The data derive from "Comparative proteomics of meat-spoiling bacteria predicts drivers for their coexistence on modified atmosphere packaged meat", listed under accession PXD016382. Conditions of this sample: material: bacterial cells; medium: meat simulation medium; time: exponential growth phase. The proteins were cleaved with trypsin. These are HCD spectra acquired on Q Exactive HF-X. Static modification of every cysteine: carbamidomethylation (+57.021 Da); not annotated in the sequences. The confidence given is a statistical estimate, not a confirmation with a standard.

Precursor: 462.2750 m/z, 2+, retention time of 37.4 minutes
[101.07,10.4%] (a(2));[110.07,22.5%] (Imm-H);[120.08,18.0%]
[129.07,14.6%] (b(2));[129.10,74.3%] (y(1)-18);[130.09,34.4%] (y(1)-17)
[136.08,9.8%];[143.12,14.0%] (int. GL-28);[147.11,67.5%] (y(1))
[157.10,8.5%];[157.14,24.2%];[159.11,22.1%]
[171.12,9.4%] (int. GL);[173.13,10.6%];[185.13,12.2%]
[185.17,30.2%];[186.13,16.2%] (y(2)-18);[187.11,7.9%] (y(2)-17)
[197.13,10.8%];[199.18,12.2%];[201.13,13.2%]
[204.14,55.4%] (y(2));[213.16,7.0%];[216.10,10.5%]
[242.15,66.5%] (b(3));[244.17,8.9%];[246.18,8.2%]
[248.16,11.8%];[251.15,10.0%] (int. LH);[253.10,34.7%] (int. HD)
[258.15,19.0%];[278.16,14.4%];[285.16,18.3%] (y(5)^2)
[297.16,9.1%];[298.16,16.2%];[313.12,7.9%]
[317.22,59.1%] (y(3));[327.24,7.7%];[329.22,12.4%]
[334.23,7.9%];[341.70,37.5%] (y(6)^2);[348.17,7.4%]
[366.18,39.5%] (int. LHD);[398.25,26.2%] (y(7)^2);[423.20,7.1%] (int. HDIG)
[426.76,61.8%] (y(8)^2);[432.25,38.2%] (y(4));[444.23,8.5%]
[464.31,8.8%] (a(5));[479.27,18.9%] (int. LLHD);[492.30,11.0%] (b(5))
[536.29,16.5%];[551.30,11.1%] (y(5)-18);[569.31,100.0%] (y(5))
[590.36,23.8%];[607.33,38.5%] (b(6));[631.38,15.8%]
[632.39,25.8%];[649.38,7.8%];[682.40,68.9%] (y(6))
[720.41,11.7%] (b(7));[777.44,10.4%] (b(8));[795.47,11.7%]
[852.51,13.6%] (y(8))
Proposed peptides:
1. AGLLHDIGK (prob. 0.70)
2. AGLIHDIGK (prob. 0.30)
Precursor neutral mass: 922.535 Da